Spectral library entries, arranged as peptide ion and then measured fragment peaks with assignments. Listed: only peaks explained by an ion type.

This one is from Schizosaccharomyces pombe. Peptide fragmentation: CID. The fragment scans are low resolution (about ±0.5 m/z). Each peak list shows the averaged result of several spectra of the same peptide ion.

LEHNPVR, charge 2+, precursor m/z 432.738
m/z 175.10 I 7 "y1"
m/z 215.20 I 5 "a2"
m/z 243.20 I 4 "b2"
m/z 311.80 I 100 "y5^2"
m/z 353.30 I 2 "y3-18"
m/z 362.30 I 5 "b3-18"
m/z 371.30 I 27 "y3"
m/z 372.20 I 4 "y3 13C"
m/z 380.20 I 10 "b3"
m/z 423.40 I 35 "prec-18^2"
m/z 485.30 I 33 "y4"
m/z 486.30 I 6 "y4 13C"
m/z 494.30 I 8 "b4"
m/z 495.30 I 2 "b4 13C"
m/z 622.40 I 26 "y5"
m/z 623.30 I 6 "y5 13C"
m/z 690.30 I 4 "b6"
Assignment confidence: near certain

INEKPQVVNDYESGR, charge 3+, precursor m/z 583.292
m/z 228.20 I 8 "b2"
m/z 319.20 I 15 "y3"
m/z 357.20 I 8 "b3"
m/z 405.40 I 17 "b7^2"
m/z 420.70 I 11 "y7^2"
m/z 448.30 I 36 "y4"
m/z 454.90 I 25 "b8^2"
m/z 470.40 I 16 "y8^2"
m/z 511.90 I 10 "b9^2"
m/z 519.80 I 6 "y9^2"
m/z 569.50 I 28 "b10^2"
m/z 611.30 I 42 "y5"
m/z 612.40 I 9 "y5 13C"
m/z 632.30 I 14 "y11^2"
m/z 650.80 I 8 "b11^2"
m/z 696.50 I 34 "y12^2"
m/z 710.40 I 7 "b6"
m/z 715.60 I 6 "b12^2"
m/z 726.30 I 35 "y6"
m/z 727.40 I 8 "y6 13C"
m/z 761.10 I 86 "y13^2"
m/z 792.40 I 8 "b7-17"
m/z 809.50 I 54 "b7"
m/z 810.40 I 13 "b7 13C"
m/z 818.10 I 65 "y14^2"
m/z 840.30 I 100 "y7"
m/z 841.40 I 29 "y7 13C"
m/z 908.50 I 16 "b8"
m/z 909.50 I 8 "b8 13C"
m/z 939.40 I 12 "y8"
Assignment confidence: near certain